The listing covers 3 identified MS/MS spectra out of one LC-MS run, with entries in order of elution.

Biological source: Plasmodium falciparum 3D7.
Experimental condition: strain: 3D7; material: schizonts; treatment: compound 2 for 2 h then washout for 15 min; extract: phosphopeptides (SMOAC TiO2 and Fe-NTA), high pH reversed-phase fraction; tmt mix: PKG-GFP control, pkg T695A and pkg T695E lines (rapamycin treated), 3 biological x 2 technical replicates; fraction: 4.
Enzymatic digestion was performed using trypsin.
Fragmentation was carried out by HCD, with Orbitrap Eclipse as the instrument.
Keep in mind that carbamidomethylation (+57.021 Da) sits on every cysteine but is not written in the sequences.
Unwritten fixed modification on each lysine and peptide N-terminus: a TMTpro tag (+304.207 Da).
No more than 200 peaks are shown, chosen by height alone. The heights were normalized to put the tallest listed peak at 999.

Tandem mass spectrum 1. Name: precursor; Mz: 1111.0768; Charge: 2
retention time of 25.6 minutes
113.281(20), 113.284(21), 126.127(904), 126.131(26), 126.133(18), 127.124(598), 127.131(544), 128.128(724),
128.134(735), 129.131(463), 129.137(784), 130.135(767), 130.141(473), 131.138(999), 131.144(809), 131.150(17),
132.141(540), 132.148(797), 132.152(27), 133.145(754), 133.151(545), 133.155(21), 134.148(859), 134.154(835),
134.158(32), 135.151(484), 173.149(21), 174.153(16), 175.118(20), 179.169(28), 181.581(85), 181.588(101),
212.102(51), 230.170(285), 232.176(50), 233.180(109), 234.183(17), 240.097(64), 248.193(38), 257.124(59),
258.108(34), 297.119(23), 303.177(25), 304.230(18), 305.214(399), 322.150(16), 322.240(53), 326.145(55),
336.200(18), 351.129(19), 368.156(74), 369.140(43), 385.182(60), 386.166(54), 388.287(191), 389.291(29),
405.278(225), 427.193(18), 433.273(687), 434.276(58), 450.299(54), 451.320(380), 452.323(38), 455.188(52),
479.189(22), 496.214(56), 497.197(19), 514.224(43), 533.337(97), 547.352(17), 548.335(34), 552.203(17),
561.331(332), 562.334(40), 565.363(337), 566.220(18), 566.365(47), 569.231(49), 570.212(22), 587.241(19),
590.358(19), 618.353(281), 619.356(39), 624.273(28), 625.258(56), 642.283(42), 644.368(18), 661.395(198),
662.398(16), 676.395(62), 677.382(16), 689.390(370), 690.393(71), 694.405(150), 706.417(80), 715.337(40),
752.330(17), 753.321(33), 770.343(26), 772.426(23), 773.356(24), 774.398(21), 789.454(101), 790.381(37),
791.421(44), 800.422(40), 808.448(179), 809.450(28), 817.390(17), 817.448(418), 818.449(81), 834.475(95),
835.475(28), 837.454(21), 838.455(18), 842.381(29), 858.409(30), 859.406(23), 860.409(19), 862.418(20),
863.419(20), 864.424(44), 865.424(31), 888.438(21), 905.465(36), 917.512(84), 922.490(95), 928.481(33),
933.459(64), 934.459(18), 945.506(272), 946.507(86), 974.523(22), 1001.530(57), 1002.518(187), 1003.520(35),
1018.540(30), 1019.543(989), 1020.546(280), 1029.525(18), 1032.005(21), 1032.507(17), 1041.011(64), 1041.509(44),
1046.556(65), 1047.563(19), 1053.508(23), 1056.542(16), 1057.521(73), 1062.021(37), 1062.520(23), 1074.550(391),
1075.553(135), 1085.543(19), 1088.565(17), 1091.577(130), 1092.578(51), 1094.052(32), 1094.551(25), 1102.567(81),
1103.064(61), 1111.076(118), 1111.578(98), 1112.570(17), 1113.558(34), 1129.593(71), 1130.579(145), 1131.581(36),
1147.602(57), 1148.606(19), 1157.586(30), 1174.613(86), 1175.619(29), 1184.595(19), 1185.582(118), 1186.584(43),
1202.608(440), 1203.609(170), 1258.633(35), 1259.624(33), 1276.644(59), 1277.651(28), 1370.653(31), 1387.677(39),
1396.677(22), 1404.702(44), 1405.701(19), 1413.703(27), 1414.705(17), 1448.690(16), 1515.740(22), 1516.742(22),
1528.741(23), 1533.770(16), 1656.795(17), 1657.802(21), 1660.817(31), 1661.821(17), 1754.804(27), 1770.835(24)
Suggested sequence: QQGAQQEQPNNENK (99%)
Matched intensity: 88%; Organism: Plasmodium falciparum; Precursor neutral mass: 2220.139 Da
Peak identities:
- y1, 451.320
- y2, 565.363
- y3, 694.405
- y4, 808.448
- y5, 922.490
- y6, 1019.543
- y7, 1147.602
- y8, 1276.644
- y9, 1404.702
- y12, 1660.817
- b1, 433.273
- b2, 561.331
- b3, 618.353
- b4, 689.390
- b5, 817.448
- b6, 945.506
- b7, 1074.550
- b8, 1202.608
- b10, 1413.703
- b12, 1656.795
- b13, 1770.835
- y2-H2O, 547.352
- y2-NH3, 548.335
- y3-H2O, 676.395
- y3-NH3, 677.382
- y4-NH3, 791.421
- y5-NH3, 905.465
- y6-H2O, 1001.530
- y6-NH3, 1002.518
- y7-H2O, 1129.593
- y7-NH3, 1130.579
- y8-H2O, 1258.633
- y9-NH3, 1387.677
- y10-NH3, 1515.740
- b5-NH3, 800.422
- b6-NH3, 928.481
- b7-H2O, 1056.542
- b7-NH3, 1057.521
- b8-H2O, 1184.595
- b8-NH3, 1185.582
- b10-NH3, 1396.677
- a1, 405.278
- a2, 533.337
- a3, 590.358
- a4, 661.395
- a5, 789.454
- a6, 917.512
- a7, 1046.556
- a8, 1174.613
- precursor-NH3 2+, 1102.567
- precursor 2+, 1111.076
- internal PN, 212.102
- internal QE-H2O, 240.097
- internal QQ, 257.124
- internal QE, 258.108
- internal PNN, 326.145
- internal QQE-H2O, 368.156
- internal QGAQ, 385.182
- internal QQE, 386.166
- internal PNNE, 455.188
- internal QQEQ, 514.224
- internal PNNEN, 569.231
- intact tag, 305.214
- tag reporter, 126.127
- tag reporter, 126.131
- tag reporter, 126.133
- tag reporter, 127.124
- tag reporter, 127.131
- tag reporter, 128.128
- tag reporter, 128.134
- tag reporter, 129.131
- tag reporter, 129.137
- tag reporter, 130.135
- tag reporter, 130.141
- tag reporter, 131.138
- tag reporter, 131.144
- tag reporter, 131.150
- tag reporter, 132.141
- tag reporter, 132.148
- tag reporter, 132.152
- tag reporter, 133.145
- tag reporter, 133.151
- tag reporter, 133.155
- tag reporter, 134.148
- tag reporter, 134.154
- tag reporter, 134.158
- tag reporter, 135.151
- b1 M+1, 434.276
- y1 M+1, 452.323
- b2 M+1, 562.334
- y2 M+1, 566.365
- b3 M+1, 619.356
- a4 M+1, 662.398
- b4 M+1, 690.393
- y4 M+1, 809.450
- b5 M+1, 818.449
- b6 M+1, 946.507
- y6-NH3 M+1, 1003.520
- y6 M+1, 1020.546
- a7 M+1, 1047.563
- b7 M+1, 1075.553
- precursor-NH3 2+ M+1, 1103.064
- precursor 2+ M+1, 1111.578
- y7-NH3 M+1, 1131.581
- y7 M+1, 1148.606
- a8 M+1, 1175.619
- b8-NH3 M+1, 1186.584
- b8 M+1, 1203.609
- y8 M+1, 1277.651
- y9 M+1, 1405.701
- b10 M+1, 1414.705
- y10-NH3 M+1, 1516.742
- b12 M+1, 1657.802
- y12 M+1, 1661.821

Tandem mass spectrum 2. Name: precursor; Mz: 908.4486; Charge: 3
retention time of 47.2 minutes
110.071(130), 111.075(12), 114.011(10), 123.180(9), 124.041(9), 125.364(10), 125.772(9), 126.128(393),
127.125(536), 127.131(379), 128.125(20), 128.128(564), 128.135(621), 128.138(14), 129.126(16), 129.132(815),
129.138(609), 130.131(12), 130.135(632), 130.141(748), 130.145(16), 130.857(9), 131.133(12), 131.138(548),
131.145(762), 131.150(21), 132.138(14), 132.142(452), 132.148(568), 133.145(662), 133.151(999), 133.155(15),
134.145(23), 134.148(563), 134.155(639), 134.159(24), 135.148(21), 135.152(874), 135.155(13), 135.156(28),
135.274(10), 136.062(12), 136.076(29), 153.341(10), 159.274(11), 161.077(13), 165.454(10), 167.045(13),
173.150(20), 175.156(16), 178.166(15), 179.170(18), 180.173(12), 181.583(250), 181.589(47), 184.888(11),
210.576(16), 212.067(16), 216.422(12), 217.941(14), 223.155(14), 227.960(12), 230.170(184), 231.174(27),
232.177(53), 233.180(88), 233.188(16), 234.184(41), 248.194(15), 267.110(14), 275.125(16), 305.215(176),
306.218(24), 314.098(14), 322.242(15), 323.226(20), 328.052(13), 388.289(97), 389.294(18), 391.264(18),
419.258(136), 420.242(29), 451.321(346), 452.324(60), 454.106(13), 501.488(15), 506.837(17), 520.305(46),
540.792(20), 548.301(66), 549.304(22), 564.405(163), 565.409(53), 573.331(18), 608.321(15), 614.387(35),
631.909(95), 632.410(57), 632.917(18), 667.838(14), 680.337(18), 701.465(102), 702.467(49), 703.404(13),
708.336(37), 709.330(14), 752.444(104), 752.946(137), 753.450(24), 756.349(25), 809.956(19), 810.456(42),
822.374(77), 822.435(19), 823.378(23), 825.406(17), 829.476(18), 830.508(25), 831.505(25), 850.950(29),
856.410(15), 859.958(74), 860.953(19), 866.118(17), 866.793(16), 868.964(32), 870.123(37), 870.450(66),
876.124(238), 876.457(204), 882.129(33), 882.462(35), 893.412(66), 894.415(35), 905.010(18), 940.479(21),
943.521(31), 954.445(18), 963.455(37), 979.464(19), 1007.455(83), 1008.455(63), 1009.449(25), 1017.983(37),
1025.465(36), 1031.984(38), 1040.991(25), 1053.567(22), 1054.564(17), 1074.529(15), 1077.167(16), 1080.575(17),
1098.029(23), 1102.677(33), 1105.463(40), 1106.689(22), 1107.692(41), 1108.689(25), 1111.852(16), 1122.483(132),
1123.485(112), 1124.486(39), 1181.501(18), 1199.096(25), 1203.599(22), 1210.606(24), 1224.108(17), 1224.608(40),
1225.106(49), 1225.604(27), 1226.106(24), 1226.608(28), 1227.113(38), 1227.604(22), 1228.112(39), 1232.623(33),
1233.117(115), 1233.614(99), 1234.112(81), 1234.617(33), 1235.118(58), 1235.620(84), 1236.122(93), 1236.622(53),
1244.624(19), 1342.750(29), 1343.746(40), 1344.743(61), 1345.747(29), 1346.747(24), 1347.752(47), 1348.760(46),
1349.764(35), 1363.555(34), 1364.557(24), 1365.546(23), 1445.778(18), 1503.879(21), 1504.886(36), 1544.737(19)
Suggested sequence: NECNANN(+0.98)GS(+79.97)DKEHLK (90%)
Matched intensity: 77%; Organism: Plasmodium falciparum; Precursor neutral mass: 2722.324 Da
Peak identities:
- y1, 451.321
- y2, 564.405
- y3, 701.465
- y4, 830.508
- y5 2+, 631.909
- b1, 419.258
- b2, 548.301
- b3, 708.336
- b4, 822.374
- b5, 893.412
- b6, 1007.455
- b7, 1122.483
- y8-H3PO4, 1503.879
- y8-H3PO4 2+, 752.444
- y9-H3PO4 2+, 809.956
- b7-NH3, 1105.463
- b10-H3PO4, 1363.555
- a1, 391.264
- a2, 520.305
- a3, 680.337
- a6, 979.464
- imm(H), 110.071
- intact tag, 305.215
- tag reporter, 126.128
- tag reporter, 127.125
- tag reporter, 127.131
- tag reporter, 128.125
- tag reporter, 128.128
- tag reporter, 128.135
- tag reporter, 128.138
- tag reporter, 129.126
- tag reporter, 129.132
- tag reporter, 129.138
- tag reporter, 130.131
- tag reporter, 130.135
- tag reporter, 130.141
- tag reporter, 130.145
- tag reporter, 131.133
- tag reporter, 131.138
- tag reporter, 131.145
- tag reporter, 131.150
- tag reporter, 132.138
- tag reporter, 132.142
- tag reporter, 132.148
- tag reporter, 133.145
- tag reporter, 133.151
- tag reporter, 133.155
- tag reporter, 134.145
- tag reporter, 134.148
- tag reporter, 134.155
- tag reporter, 134.159
- tag reporter, 135.148
- tag reporter, 135.152
- tag reporter, 135.155
- tag reporter, 135.156
- imm(H) M+1, 111.075
- intact tag M+1, 306.218
- y1 M+1, 452.324
- b2 M+1, 549.304
- y2 M+1, 565.409
- y5 2+ M+1, 632.410
- y5 2+ M+2, 632.917
- y3 M+1, 702.467
- y8-H3PO4 2+ M+1, 752.946
- y8-H3PO4 2+ M+2, 753.450
- b4 M+1, 823.378
- y4 M+1, 831.505
- b5 M+1, 894.415
- b6 M+1, 1008.455
- b7 M+1, 1123.485
- b7 M+2, 1124.486
- b10-H3PO4 M+1, 1364.557
- y8-H3PO4 M+1, 1504.886

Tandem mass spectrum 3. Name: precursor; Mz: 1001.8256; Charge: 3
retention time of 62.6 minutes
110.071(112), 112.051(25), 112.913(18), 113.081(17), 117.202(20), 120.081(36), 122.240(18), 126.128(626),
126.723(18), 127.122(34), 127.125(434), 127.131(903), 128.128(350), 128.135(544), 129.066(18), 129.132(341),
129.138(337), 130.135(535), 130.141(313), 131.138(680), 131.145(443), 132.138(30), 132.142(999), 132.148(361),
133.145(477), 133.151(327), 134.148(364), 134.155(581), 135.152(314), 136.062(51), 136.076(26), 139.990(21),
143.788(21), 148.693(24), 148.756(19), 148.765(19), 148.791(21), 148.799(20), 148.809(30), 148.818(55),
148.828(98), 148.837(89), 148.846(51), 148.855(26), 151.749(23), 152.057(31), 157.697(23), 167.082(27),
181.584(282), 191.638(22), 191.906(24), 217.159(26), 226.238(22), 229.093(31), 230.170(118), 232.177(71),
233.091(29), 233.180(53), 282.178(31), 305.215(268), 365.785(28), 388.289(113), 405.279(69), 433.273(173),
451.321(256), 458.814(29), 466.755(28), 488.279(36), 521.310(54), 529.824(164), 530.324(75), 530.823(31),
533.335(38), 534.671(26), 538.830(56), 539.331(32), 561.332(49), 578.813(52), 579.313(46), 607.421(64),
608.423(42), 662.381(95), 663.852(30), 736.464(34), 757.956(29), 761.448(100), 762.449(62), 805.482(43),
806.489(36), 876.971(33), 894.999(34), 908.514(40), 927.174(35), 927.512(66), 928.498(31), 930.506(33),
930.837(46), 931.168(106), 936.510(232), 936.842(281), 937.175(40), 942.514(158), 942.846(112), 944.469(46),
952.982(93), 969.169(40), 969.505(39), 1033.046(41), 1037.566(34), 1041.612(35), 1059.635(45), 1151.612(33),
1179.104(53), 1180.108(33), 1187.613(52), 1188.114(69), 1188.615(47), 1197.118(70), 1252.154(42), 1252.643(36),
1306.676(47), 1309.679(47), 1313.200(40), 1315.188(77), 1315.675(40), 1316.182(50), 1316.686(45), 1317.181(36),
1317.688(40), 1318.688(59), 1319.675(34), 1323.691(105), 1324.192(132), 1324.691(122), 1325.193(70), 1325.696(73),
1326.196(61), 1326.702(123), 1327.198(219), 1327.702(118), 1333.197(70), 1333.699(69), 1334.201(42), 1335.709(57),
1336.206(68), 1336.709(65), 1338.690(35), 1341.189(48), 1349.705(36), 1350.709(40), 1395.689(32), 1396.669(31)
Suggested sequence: QQTVFENNEISAT(+79.97)PRS(+79.97)ERK isolated at M+1 (85%); or QQTVFENNEIS(+79.97)ATPRS(+79.97)ERK isolated at M+1 (10%)
Positional isomers that this scan does not fully resolve.
Matched intensity: 64%; Organism: Plasmodium falciparum; Precursor neutral mass: 3002.455 Da (M+1 peak)
Peak identities, assuming the first:
- y1, 451.321
- y2, 607.421
- y3, 736.464
- y6 2+, 578.813
- b1, 433.273
- b2, 561.332
- b3, 662.381
- b4, 761.448
- b5, 908.514
- b6, 1037.566
- b7, 1151.612
- y4-H3PO4, 805.482
- y6-H3PO4 2+, 529.824
- a1, 405.279
- a2, 533.335
- imm(F), 120.081
- intact tag, 305.215
- tag reporter, 126.128
- tag reporter, 127.122
- tag reporter, 127.125
- tag reporter, 127.131
- tag reporter, 128.128
- tag reporter, 128.135
- tag reporter, 129.132
- tag reporter, 129.138
- tag reporter, 130.135
- tag reporter, 130.141
- tag reporter, 131.138
- tag reporter, 131.145
- tag reporter, 132.138
- tag reporter, 132.142
- tag reporter, 132.148
- tag reporter, 133.145
- tag reporter, 133.151
- tag reporter, 134.148
- tag reporter, 134.155
- tag reporter, 135.152
- y6-H3PO4 2+ M+1, 530.324
- y6-H3PO4 2+ M+2, 530.823
- y6 2+ M+1, 579.313
- y2 M+1, 608.423
- b4 M+1, 762.449
- y4-H3PO4 M+1, 806.489